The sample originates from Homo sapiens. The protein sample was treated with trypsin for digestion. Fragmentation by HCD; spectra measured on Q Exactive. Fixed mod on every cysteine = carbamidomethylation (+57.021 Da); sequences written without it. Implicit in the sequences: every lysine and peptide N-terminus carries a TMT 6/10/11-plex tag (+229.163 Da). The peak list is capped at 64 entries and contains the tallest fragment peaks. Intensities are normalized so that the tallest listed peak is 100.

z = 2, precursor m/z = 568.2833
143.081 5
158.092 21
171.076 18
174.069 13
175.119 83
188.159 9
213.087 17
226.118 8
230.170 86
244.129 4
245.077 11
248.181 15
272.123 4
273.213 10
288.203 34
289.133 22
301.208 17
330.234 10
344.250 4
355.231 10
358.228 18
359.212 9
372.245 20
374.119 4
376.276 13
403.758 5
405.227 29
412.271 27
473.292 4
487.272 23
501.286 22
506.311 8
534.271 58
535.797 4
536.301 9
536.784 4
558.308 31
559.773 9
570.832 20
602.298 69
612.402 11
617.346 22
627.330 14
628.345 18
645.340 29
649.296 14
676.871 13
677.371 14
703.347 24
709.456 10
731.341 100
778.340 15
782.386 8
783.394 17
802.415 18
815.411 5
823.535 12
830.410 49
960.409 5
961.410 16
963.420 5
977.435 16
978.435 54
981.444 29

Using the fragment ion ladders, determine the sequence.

The precursor is at m/z 568.2833, its charge is 2+, and its neutral mass is 1134.552 Da.

y series (read from the C-terminus; start 19.018, water plus a proton):
y1 175.119: +156.101 = R
y3 405.227: +230.108 = a gap that could be E + T, or M + V
y4 534.271: +129.044 = E
y5 649.296: +115.025 = D
y6 778.340: +129.044 = E
Subtract the last y ion from the whole peptide (MH+): 357.22 = Q with the terminal +229.16

b ladder, starting at 1.007 for a proton, read from the N-terminus:
b1 358.228: +357.221 = Q with the terminal +229.16
b2 487.272: +129.044 = E
b3 602.298: +115.026 = D
b4 731.341: +129.043 = E
b5 830.410: +99.069 = V
MH+ - H2O - last b ion: 287.14 = a gap that could be M + R, or T + W

Joining the ladders at b 830.410 and y 175.119: 131.04 = M

The peptide in the match is QEDEVMR, at 1134.554 Da by calculation.

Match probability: 99%
Fragment annotation: y1-NH3 at 158.092; y1 at 175.119; intact tag at 230.170; y2-NH3 at 289.133; a1 at 330.234; b1 at 358.228; int EDE at 374.119; y3 at 405.227; b2 at 487.272; y4 at 534.271; p-NH3 2+ at 559.773; b3 at 602.298; y5 at 649.296; a4 at 703.347; b4 at 731.341; y6 at 778.340; a5 at 802.415; b5 at 830.410